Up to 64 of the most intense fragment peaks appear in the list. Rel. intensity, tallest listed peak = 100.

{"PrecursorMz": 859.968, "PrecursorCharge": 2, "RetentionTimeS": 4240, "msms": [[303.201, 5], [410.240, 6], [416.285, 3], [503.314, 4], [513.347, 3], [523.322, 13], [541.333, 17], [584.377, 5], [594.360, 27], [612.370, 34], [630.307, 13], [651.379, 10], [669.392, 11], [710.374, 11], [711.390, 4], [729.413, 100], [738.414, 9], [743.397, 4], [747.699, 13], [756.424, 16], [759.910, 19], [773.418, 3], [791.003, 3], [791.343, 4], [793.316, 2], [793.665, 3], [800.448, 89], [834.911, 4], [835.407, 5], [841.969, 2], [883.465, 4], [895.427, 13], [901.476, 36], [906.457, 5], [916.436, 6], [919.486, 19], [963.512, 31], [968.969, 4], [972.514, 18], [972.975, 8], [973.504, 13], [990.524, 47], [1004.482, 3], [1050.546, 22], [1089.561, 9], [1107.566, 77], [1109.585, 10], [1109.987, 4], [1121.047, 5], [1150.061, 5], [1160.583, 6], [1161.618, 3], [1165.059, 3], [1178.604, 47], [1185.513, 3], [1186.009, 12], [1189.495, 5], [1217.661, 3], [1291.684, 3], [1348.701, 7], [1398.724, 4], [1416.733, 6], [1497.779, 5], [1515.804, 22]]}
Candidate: TVVAGIAGSYAPESLVGK
Reliability: 99%
Elemental formula: C77H127N19O25
Calculated monoisotopic mass: 1717.9251 Da
Intensity explained: 81%
Bonds covered: 14 of 17
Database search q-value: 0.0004
Precursor neutral mass: 1717.921 Da
Peaks accounted for:
y3: 303.201
b5-H2O: 410.240
y4: 416.285
y5: 503.314
b6-H2O: 523.322
b6: 541.333
a7: 584.377
b7-H2O: 594.360
b7: 612.370
b8-H2O: 651.379
b8: 669.392
y15++: 710.374
y7: 729.413
b9-H2O: 738.414
b9: 756.424
y16++: 759.910
y8: 800.448
b10-H2O: 901.476
b10: 919.486
y9: 963.512
b11-H2O: 972.514
b11: 990.524
y10: 1050.546
y11-H2O: 1089.561
y11: 1107.566
y12-H2O: 1160.583
y12: 1178.604
y13: 1291.684
y14: 1348.701
b15-H2O: 1398.724
b15: 1416.733
b16-H2O: 1497.779
b16: 1515.804

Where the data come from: Peptides were generated by digestion with trypsin. Spectra were acquired by CID fragmentation; the instrument was LTQ Orbitrap Velos.